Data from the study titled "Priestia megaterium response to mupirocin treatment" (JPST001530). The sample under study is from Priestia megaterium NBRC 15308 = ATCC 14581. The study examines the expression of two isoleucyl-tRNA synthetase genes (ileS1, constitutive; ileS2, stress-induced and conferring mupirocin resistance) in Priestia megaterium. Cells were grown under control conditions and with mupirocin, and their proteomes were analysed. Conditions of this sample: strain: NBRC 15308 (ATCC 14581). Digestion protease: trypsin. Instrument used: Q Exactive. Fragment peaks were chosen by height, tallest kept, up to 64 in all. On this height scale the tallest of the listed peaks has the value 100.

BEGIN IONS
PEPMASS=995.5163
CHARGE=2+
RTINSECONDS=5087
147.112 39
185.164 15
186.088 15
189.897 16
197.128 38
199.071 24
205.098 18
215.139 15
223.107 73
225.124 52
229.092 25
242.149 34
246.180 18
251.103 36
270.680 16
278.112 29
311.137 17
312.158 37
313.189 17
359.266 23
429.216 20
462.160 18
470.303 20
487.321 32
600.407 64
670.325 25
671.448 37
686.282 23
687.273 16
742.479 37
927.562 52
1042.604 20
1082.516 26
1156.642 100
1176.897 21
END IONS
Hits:
1. ELSYNNINDANAALQIVK	99%
Modifications: none | Formula: C86H140N24O30 | Explained intensity: 71% | Bonds covered: 9 of 17 | Source protein: Bifunctional purine biosynthesis protein PurH (purH, A0A0B6AZI6) | Location: 246-263 | Precursor neutral mass: 1989.018 Da | Order taken from the database: E1-I7, N8-D9, A10-N11
Marked peaks:
147.112	y1
186.088	internal AN
215.139	a2
223.107	internal SY-CO
225.124	b2-H2O
229.092	internal NN
242.149	internal LQ
246.180	y2
251.103	internal SY
278.112	internal YN
312.158	b3-H2O
313.189	internal ALQ
359.266	y3
470.303	y4-NH3
487.321	y4
600.407	y5
671.448	y6
742.479	y7
927.562	y9
1156.642	y11